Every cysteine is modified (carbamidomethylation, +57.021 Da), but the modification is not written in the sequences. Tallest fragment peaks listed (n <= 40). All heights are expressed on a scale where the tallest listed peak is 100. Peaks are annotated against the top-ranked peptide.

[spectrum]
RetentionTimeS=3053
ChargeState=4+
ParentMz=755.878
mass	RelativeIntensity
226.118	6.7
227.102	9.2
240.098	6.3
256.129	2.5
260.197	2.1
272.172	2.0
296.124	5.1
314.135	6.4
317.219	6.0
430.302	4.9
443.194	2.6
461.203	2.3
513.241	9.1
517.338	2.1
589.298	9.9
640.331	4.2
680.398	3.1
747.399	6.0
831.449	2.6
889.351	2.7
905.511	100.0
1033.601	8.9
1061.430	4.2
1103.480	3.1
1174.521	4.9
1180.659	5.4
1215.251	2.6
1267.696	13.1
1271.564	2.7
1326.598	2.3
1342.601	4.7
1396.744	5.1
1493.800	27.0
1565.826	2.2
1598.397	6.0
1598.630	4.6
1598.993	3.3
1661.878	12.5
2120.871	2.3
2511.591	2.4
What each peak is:
- int(PQ), 226.118
- int(PE), 227.102
- b3-NH3, 240.098
- y2, 260.197
- int(PES-H2O), 296.124
- int(PES), 314.135
- y3, 317.219
- y4, 430.302
- int(PESF), 461.203
- y5, 517.338
- int(PESFK), 589.298
- y6, 680.398
- y13++, 747.399
- y15++, 831.449
- y8, 905.511
- y9, 1033.601
- y10, 1180.659
- y11, 1267.696
- y12, 1396.744
- y13, 1493.800
- y15, 1661.878
Proposed peptide: NAATTEDNAKDDLPAPESFKPQYSLGLK - highly likely
Modified residues: none; Chemical formula: C132H206N34O47; Calculated monoisotopic mass: 3019.4775 Da; Share of listed intensity explained: 78%; Bond coverage: 12 of 27; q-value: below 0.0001

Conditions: The analysed material came from Schistosoma mansoni. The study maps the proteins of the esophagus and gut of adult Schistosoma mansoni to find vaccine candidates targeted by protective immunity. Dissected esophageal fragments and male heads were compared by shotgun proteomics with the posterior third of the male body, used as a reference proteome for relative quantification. Conditions of this sample: material: esophageal fragment; time: adult, 45 days after mouse infection. Digestion was done with trypsin.